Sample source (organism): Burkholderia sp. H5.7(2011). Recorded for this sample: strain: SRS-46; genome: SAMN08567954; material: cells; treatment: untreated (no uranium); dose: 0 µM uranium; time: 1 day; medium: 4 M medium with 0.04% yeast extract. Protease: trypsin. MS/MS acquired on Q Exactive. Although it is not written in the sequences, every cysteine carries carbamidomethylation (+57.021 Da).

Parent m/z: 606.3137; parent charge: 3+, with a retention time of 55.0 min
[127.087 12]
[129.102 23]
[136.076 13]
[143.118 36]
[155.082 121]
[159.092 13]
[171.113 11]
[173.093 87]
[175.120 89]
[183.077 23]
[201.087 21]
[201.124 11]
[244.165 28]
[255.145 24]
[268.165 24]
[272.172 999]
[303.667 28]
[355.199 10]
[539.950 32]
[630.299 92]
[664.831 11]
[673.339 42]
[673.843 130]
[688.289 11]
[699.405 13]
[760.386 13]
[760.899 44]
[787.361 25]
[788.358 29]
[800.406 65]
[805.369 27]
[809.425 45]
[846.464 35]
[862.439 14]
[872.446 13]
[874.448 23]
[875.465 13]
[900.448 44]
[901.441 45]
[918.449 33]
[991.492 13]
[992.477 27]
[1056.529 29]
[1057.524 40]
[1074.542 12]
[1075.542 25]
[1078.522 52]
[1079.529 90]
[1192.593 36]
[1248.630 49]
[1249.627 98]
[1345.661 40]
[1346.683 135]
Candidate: EAPGLSEVLVGLGWDPR + a sodium ion in place of a proton (+21.982 Da) (site open)
Reliability: 90%
What each peak is: 175.12 y1, 272.17 y2, 630.30 y5, 800.41 y7, 201.09 b2, 805.37 b8, 918.45 b9, 1074.54 b11, 255.15 y2-NH3, 183.08 b2-H2O, 688.29 b7-H2O, 787.36 b8-H2O, 900.45 b9-H2O, 1056.53 b11-H2O, 173.09 a2, 127.09 internal PG-CO, 143.12 internal GL-CO, 155.08 internal PG, 171.11 internal GL, 201.12 internal LS, 268.17 internal PGL, 355.20 internal PGLS, 159.09 W immonium